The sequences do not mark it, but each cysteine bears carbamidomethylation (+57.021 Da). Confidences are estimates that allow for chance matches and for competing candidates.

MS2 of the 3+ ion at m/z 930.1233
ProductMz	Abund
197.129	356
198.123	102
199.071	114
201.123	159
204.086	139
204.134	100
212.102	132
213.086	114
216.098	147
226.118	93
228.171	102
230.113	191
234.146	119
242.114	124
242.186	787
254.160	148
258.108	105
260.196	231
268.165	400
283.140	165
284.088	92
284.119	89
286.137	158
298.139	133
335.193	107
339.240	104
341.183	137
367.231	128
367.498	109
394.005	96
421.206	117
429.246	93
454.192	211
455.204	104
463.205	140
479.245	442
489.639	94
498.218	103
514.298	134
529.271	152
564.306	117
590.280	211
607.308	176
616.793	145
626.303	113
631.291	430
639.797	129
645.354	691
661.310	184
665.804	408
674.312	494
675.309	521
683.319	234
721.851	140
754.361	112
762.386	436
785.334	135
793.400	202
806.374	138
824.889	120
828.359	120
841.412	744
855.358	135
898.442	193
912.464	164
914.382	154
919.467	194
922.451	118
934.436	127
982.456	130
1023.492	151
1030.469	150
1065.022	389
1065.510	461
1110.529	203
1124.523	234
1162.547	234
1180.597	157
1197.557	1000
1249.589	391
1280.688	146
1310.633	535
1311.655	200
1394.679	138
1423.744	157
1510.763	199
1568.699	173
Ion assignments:
| m/z | ion |
|---|---|
| 234.146 | y2 +SK |
| 335.193 | y3 +T |
| 479.245 | y5 +GS |
| 607.308 | y6 +Q |
| 793.400 | y8 +SV |
| 922.451 | y9 +E |
| 1023.492 | y10 +T |
| 1110.529 | y11 +S |
| 1197.557 | y12 +S |
| 1310.633 | y13 +I |
| 1423.744 | y14 +I |
| 1510.763 | y15 +S |
| 230.113 | b2 +QT |
| 639.797 | b11 2+ |
| 683.319 | b12 2+ +S |
| 590.280 | y6-NH3 |
| 212.102 | b2-H2O |
| 213.086 | b2-NH3 |
| 283.140 | b3-H2O |
| 284.119 | b3-NH3 |
| 785.334 | b7-NH3 |
| 914.382 | b8-NH3 |
| 1124.523 | b10-NH3 |
| 631.291 | b11-NH3 2+ |
| 674.312 | b12-H2O 2+ |
| 1394.679 | parent 2+ |
Plausible peptides:
1. QTAEDKEEPLHSIISSTESVQGSTSK 99%
Modified residues: none; Elemental formula: C115H190N32O48; Calculated mass: 2787.3410 Da; Mass error: +2.5 ppm; Share of listed intensity explained: 33%; Protein: Heat shock protein 75 kDa, mitochondrial (TRAP1, Q12931); Location: 62-87; Protein's organism: Homo sapiens; Neutral mass: 2787.348 Da

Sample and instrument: Species of origin: Homo sapiens. The sample: strain: SW1710; material: cultured cells; genotype: HDAC5 overexpression (lentiviral); health: urothelial carcinoma; medium: DMEM GlutaMAX with 10% fetal calf serum. enzyme=trypsin. MS2 spectra: HCD, acquired on Q Exactive.